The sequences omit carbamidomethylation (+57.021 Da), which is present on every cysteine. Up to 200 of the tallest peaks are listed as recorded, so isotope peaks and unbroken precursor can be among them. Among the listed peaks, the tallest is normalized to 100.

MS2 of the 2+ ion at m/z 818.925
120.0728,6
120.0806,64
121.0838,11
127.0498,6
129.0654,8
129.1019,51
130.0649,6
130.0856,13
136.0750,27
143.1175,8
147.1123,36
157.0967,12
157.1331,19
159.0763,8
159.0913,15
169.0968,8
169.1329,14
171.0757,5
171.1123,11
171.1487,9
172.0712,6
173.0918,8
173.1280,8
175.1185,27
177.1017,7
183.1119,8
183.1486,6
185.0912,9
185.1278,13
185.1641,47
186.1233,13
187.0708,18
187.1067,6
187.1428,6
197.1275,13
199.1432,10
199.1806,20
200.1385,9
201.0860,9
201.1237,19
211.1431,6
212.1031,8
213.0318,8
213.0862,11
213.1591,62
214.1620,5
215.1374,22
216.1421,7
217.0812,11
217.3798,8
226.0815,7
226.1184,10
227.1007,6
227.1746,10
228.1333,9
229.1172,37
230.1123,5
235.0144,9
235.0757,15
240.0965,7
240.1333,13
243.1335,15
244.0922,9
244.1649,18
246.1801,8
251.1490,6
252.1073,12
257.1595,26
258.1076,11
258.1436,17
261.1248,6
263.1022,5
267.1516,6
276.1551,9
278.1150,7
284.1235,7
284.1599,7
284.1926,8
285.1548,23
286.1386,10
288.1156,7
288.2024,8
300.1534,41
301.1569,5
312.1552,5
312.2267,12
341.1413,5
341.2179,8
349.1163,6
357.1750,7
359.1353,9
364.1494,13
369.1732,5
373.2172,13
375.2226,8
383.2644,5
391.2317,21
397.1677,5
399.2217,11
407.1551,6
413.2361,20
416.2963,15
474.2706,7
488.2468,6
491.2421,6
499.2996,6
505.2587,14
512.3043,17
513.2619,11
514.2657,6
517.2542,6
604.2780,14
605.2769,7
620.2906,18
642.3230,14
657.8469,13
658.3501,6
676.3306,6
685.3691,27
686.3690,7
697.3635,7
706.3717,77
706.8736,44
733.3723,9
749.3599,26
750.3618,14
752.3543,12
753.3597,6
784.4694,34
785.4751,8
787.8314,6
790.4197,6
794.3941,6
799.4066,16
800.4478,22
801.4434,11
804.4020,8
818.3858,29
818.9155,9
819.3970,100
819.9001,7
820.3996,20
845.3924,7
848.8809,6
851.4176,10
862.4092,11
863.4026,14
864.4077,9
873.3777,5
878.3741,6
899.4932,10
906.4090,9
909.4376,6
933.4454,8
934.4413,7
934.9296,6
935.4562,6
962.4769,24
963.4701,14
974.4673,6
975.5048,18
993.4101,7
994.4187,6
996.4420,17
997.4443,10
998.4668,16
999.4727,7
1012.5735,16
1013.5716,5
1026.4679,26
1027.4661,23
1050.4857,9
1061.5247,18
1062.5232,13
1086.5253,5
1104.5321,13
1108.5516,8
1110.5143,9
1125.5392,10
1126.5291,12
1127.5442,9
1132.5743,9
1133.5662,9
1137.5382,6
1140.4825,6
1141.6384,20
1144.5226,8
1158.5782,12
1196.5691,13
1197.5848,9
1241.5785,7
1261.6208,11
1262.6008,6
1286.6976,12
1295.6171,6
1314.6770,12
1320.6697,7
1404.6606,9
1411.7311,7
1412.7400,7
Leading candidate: VLVEAVYNPNM(+15.99)PFK
Match confidence: secure
Modified residues: oxidation on M11 | Calculated monoisotopic mass: 1635.8331 Da | Intensity explained: 25% | Cleavages seen: 9 of 13 | Neutral mass: 1635.835 Da
Peak annotations: 120.0806 Imm-F; 213.1591 b2; 129.1019 y1-H2O; 185.1641 a2; 300.1534 int. VEA; 147.1123 y1; 136.0750 Imm-Y; 1026.4679 y8; 749.3599 y6; 1027.4661 y8 M+1; 391.2317 y3; 413.2361 int. LVEA; 512.3043 b5; 799.4066 y7-CH4SO; 750.3618 y6 M+1; 863.4026 y7; 1196.5691 y10; 130.0856 y1-NH3; 312.2267 b3; 121.0838 Imm-F M+1; 399.2217 int. VEAV; 1261.6208 y11-CH4SO; 1125.5392 y9; 1132.5743 y10-CH4SO; 818.9155 parent++; 359.1353 int. PNM(+15.99); 864.4077 y7 M+1; 474.2706 y4-CH4SO; 301.1569 int. VEA M+1; 214.1620 b2 M+1

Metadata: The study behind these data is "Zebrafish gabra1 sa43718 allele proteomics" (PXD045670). Organism(s): Danio rerio. Sample conditions: material: whole brain homogenate. Digested with trypsin. The measurements were made on Q Exactive.